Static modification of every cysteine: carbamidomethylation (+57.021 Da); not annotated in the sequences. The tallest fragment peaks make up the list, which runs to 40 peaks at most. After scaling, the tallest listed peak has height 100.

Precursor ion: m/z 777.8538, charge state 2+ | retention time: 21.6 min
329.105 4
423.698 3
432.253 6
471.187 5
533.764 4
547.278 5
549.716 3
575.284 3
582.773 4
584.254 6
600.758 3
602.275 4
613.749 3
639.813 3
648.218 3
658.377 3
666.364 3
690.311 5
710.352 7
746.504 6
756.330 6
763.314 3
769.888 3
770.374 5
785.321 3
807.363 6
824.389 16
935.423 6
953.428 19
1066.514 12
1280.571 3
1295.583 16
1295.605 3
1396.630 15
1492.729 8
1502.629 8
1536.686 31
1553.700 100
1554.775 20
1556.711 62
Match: SATNDLENYDKER
Confidence in the match: high
Competing matches: none found
Elemental formula: C63H99N19O27
Theoretical neutral mass: 1553.6958 Da
Cleavages seen: 8 of 12
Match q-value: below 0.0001
Neutral mass: 1553.693 Da
Order not fixed by the main ion series: S1-A2, N4-D5, K11-R13
Annotated peaks: 432.253 [y3]; 547.278 [y4]; 710.352 [y5]; 824.389 [y6]; 953.428 [y7]; 1066.514 [y8]; 533.764 [y8^2]; 1295.583 [y10]; 1396.630 [y11]; 602.275 [b6]; 807.363 [y6-NH3]; 935.423 [y7-H2O]; 690.311 [y11-NH3^2]; 471.187 [b5-H2O]

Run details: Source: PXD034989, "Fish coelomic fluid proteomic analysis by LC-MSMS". Enzyme: trypsin. Acquisition instrument: timsTOF Pro.